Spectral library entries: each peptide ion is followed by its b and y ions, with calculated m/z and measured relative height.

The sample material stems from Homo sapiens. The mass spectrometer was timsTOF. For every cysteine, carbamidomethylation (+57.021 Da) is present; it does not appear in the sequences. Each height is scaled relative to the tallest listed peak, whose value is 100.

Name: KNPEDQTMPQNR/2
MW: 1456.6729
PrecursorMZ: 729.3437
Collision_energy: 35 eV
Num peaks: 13
243.1452 67 b(2)
417.2205 62 y(3)
469.2405 25 b(4)
514.2732 62 y(4)
584.2675 100 b(5)
645.3137 45 y(5)
746.3614 50 y(6)
874.4200 25 y(7)
944.4142 24 b(8)
989.4469 28 y(8)
1215.5422 38 y(10)
1283.5685 58 b(11)
1329.5852 60 y(11)

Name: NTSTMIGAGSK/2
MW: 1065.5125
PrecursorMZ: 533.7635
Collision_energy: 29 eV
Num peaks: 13
216.0979 31 b(2)
291.1663 53 y(3)
303.1299 18 b(3)
362.2034 15 y(4)
419.2249 24 y(5)
532.3090 100 y(6)
648.3021 38 b(6)
663.3494 18 y(7)
705.3236 54 b(7)
764.3971 83 y(8)
851.4291 58 y(9)
920.4142 17 b(10)
952.4768 23 y(10)

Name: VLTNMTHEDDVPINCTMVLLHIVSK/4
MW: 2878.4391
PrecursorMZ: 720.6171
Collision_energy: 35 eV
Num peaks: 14
333.2133 84 y(3)
428.2504 65 b(4)
628.2848 55 b(11)++
696.4403 78 y(6)
707.8809 100 y(12)++
764.4229 67 y(13)++
809.5244 61 y(7)
908.5928 70 y(8)
1039.6333 53 y(9)
1110.5612 29 y(19)++
1140.6809 46 y(10)
1156.4939 27 b(10)
1255.5624 55 b(11)
1283.6267 24 y(22)++

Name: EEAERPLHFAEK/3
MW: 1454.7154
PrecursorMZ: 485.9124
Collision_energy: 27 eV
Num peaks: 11
347.1925 13 y(3)
372.7056 48 y(6)++
421.2320 34 y(7)++
494.2609 18 y(4)
499.2825 29 y(8)++
563.8038 18 y(9)++
599.3224 100 y(10)++
615.2733 29 b(5)
631.3198 49 y(5)
663.8437 13 y(11)++
841.4567 11 y(7)

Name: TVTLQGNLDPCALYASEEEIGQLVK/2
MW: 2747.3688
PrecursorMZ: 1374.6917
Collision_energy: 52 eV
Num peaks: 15
543.3137 42 b(5)
544.3453 22 y(5)
657.4294 68 y(6)
714.3781 48 b(7)
827.4622 29 b(8)
915.5146 37 y(8)
942.4891 100 b(9)
1044.5571 18 y(9)
1131.5892 22 y(10)
1199.5725 43 b(11)
1202.6263 38 y(11)
1270.6096 32 b(12)
1365.6897 37 y(12)
1383.6937 35 b(13)
1617.7941 17 b(15)

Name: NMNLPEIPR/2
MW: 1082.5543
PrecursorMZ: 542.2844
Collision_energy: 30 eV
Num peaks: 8
246.0907 71 b(2)
272.1717 26 y(2)
360.1336 35 b(3)
385.2558 42 y(3)
473.2177 25 b(4)
611.3511 100 y(5)
724.4352 53 y(6)
838.4781 25 y(7)

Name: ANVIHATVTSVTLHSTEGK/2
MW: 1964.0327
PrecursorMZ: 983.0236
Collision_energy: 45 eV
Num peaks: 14
398.2398 47 b(4)
521.2566 58 y(5)
535.2987 65 b(5)
606.3358 42 b(6)
658.3155 73 y(6)
707.3835 28 b(7)
907.4996 55 b(9)
971.5156 100 y(9)
1159.5953 92 y(11)
1258.6638 60 y(12)
1307.7318 31 b(13)
1359.7114 57 y(13)
1430.7485 47 y(14)
1567.8075 43 y(15)

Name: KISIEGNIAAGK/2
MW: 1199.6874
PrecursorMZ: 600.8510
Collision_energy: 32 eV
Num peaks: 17
204.1343 38 y(2)
242.1863 56 b(2)
346.2085 56 y(4)
442.3024 34 b(4)
571.3450 51 b(5)
573.3355 44 y(6)
628.3665 46 b(6)
630.3569 52 y(7)
742.4094 65 b(7)
759.3995 39 y(8)
855.4935 50 b(8)
872.4836 40 y(9)
926.5306 33 b(9)
959.5156 100 y(10)
997.5677 47 b(10)
1054.5891 21 b(11)
1072.5997 56 y(11)

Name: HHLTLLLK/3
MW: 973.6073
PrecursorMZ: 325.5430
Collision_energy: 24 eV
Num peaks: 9
245.1321 65 b(4)++
260.1969 100 y(2)
275.1251 81 b(2)
373.2809 81 y(3)
388.2092 88 b(3)
486.3650 71 y(4)
489.2568 64 b(4)
587.4127 71 y(5)
602.3409 63 b(5)

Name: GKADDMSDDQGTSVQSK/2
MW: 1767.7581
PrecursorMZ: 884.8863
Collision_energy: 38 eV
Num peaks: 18
362.2034 83 y(3)
372.1878 100 b(4)
487.2147 22 b(5)
548.3038 37 y(5)
618.2552 64 b(6)
706.3730 45 y(7)
820.3141 32 b(8)
834.4316 58 y(8)
935.3411 41 b(9)
949.4585 58 y(9)
1063.3997 38 b(10)
1064.4855 32 y(10)
1151.5175 30 y(11)
1221.4689 23 b(12)
1282.5580 45 y(12)
1397.5850 34 y(13)
1512.6118 28 y(14)
1583.6489 47 y(15)

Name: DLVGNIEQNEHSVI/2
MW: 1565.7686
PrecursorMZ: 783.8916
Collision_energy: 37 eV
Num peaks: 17
229.1183 60 b(2)
328.1867 100 b(3)
385.2082 82 b(4)
455.2613 69 y(4)
499.2511 61 b(5)
584.3038 65 y(5)
612.3351 68 b(6)
698.3468 62 y(6)
741.3777 28 b(7)
826.4053 90 y(7)
869.4363 55 b(8)
955.4479 92 y(8)
1068.5320 49 y(9)
1182.5750 52 y(10)
1239.5964 69 y(11)
1249.5808 20 b(11)
1338.6648 42 y(12)

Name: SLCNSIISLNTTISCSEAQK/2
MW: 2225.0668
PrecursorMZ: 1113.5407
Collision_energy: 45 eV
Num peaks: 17
475.1969 62 b(4)
475.2511 74 y(4)
562.2289 88 b(5)
562.2831 74 y(5)
675.3130 51 b(6)
722.3138 23 y(6)
788.3971 60 b(7)
809.3458 46 y(7)
875.4291 49 b(8)
922.4299 42 y(8)
988.5132 31 b(9)
1023.4775 21 y(9)
1102.5562 100 b(10)
1238.5681 24 y(11)
1351.6522 58 y(12)
1438.6842 59 y(13)
1551.7683 33 y(14)

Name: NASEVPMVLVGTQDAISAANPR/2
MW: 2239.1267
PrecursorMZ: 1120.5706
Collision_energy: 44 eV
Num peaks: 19
272.1717 78 y(2)
386.2146 71 y(3)
402.1619 97 b(4)
457.2518 60 y(4)
501.2303 100 b(5)
528.2889 46 y(5)
615.3209 48 y(6)
728.4050 75 y(7)
828.3920 92 b(8)
914.4690 30 y(9)
941.4761 51 b(9)
1040.5444 54 b(10)
1042.5276 30 y(10)
1097.5659 32 b(11)
1198.6136 81 b(12)
1200.5968 67 y(12)
1299.6652 57 y(13)
1412.7493 58 y(14)
1625.8203 34 b(16)